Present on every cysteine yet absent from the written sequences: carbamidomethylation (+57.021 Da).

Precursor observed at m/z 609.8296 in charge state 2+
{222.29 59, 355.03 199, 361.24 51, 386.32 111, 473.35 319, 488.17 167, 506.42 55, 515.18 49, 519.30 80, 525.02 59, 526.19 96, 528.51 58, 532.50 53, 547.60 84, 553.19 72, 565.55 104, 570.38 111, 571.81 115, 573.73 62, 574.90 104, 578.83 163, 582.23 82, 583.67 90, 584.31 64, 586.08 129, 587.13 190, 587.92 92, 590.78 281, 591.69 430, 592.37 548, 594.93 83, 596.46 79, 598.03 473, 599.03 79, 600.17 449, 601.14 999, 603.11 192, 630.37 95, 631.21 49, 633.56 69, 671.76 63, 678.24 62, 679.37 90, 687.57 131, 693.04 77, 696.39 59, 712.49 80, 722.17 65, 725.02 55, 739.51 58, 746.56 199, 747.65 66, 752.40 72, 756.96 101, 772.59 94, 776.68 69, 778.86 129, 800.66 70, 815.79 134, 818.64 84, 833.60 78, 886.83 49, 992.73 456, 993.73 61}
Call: ILSSMTISPNR
Posterior probability: 0.99
Mods: none | Monoisotopic mass: 1217.6438 Da | Precursor error: +0.7 ppm | Share of listed intensity explained: 30% | Cleavages seen: 6 of 10 | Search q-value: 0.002 | Stretches of unproven order: P9-R11
Fragment ions: {"y3": 386.32, "y4": 473.35, "y6": 687.57, "y7": 818.64, "y9": 992.73, "b5": 532.50, "b6": 633.56, "b7": 746.56, "b8": 833.60, "y7-H2O": 800.66, "parent-H2O²⁺": 601.14, "b7 iso1": 747.65, "y9 iso1": 993.73}

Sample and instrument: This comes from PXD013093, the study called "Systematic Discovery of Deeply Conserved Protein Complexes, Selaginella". Biological source: Selaginella moellendorffii. The sample: run type: fraction series; material: green tissue; extract: native protein extract, size exclusion chromatography; fraction: SEC fraction 33. Proteins were cut into peptides with trypsin. Source instrument: Orbitrap Fusion Lumos. Low-resolution MS/MS; allow 0.5 m/z on fragment masses.